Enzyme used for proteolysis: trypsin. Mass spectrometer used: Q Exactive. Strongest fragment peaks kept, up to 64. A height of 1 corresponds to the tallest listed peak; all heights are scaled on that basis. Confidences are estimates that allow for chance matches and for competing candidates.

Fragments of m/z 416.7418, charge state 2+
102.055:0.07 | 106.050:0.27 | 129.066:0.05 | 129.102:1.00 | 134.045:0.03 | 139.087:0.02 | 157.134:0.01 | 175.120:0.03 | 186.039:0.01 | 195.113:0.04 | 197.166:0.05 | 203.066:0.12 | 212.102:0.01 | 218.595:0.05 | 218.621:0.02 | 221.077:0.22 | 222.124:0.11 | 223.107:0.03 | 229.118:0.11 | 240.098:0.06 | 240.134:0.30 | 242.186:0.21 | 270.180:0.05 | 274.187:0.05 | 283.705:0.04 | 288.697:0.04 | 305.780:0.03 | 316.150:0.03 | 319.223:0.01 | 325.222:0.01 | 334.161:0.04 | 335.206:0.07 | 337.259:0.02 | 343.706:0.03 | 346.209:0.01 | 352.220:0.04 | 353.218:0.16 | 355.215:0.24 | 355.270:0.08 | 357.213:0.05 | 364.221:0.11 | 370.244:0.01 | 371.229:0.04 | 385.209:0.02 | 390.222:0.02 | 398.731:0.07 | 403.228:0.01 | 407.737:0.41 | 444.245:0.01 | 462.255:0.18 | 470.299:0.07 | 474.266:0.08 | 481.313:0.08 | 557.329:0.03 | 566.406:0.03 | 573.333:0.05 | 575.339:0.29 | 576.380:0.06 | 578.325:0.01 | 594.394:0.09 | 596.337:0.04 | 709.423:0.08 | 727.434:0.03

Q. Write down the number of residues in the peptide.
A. Number of residues: 7.

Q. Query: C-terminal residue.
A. The residue is serine (S).

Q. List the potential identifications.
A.
  EKLKIDS (99%)

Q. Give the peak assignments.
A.
ion	m/z
a(1)	102.055
y(1)	106.050
y(2)-H2O	203.066
y(2)	221.077
int ID	229.118
b(2)-H2O	240.134
int KL	242.186
y(3)-H2O	316.150
y(3)	334.161
y(6)-NH3^2	343.706
y(6)^2	352.220
b(3)-H2O	353.218
b(6)-H2O^2	355.215
int LKI	355.270
int KID	357.213
b(6)^2	364.221
b(3)	371.229
parent-H2O^2	407.737
y(4)-H2O	444.245
y(4)	462.255
int LKID	470.299
b(4)-H2O	481.313
y(5)-H2O	557.329
y(5)	575.339
b(5)-H2O	594.394
b(6)-H2O	709.423
b(6)	727.434

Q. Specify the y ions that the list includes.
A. y1, y2, y3, y4, y5 and y6.

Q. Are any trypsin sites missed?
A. 2 (after K2 and K4).

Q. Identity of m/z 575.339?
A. Ion: y(5). m/z: 575.339. Corresponds to the last 5 residues (LKIDS), charge 1+.

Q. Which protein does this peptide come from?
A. Apolipoprotein C-I (APOC1, P02654), residues 77 to 83; it is shared, with other genes numbering 1.